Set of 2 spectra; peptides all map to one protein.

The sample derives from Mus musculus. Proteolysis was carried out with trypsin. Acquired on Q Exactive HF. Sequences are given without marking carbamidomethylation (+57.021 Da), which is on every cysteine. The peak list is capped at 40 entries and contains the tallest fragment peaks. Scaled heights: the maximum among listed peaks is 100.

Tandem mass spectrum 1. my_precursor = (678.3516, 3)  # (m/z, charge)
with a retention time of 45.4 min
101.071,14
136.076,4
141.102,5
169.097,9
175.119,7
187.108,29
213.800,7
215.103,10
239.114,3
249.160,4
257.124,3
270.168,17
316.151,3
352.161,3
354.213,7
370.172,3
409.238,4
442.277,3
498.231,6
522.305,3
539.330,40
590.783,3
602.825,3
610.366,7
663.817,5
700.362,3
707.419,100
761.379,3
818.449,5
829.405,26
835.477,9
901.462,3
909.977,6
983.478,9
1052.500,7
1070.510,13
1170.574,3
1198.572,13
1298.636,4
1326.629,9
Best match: DVTLRDEPGSQQPAPGPIR, 0.99
Labelled peaks:
* 175.119 = y1
* 442.277 = y4
* 539.330 = y5
* 270.168 = y5^2
* 610.366 = y6
* 707.419 = y7
* 354.213 = y7^2
* 835.477 = y8
* 602.825 = y12^2
* 909.977 = y17^2
* 215.103 = b2
* 316.151 = b3
* 700.362 = b6
* 829.405 = b7
* 983.478 = b9
* 1070.510 = b10
* 1198.572 = b11
* 1326.629 = b12
* 663.817 = b12^2
* 522.305 = y5-NH3
* 818.449 = y8-NH3
* 901.462 = y17-NH3^2
* 1052.500 = b10-H2O
* 590.783 = b11-H2O^2
* 187.108 = a2
* 1170.574 = a11
* 1298.636 = a12
* 141.102 = internal-PA-CO
* 169.097 = internal-PA
* 257.124 = internal-QQ
* 370.172 = internal-PGSQ
* 498.231 = internal-RDEP
* 101.071 = Q immonium

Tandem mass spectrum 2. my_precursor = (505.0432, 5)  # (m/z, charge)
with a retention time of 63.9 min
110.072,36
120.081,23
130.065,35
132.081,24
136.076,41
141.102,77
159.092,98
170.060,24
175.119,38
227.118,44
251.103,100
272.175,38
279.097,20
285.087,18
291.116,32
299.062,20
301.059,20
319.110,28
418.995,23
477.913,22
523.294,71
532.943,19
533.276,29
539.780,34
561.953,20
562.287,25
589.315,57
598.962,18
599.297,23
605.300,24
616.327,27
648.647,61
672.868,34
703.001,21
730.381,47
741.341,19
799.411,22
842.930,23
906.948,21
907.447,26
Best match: IWDYMESHDIADFPRPVHHR, 0.99
Labelled peaks:
* 175.119 = y1
* 523.294 = y8^2
* 616.327 = y10^2
* 672.868 = y11^2
* 730.381 = y12^2
* 532.943 = y13^3
* 561.953 = y14^3
* 906.948 = y15^2
* 648.647 = y16^3
* 703.001 = y17^3
* 741.341 = y18^3
* 272.175 = a2
* 251.103 = internal-DY-CO
* 279.097 = internal-DY
* 110.072 = H immonium
* 120.081 = F immonium
* 136.076 = Y immonium
* 159.092 = W immonium
* 533.276 = y13^3 M+1
* 562.287 = y14^3 M+1
* 907.447 = y15^2 M+1

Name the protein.
Methenyltetrahydrofolate synthase domain-containing protein (Mthfsd, Q3URQ7).

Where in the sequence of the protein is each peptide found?
IWDYMESHDIADFPRPVHHR (16-35), DVTLRDEPGSQQPAPGPIR (251-269).

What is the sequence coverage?
39 out of 372 residues (10%).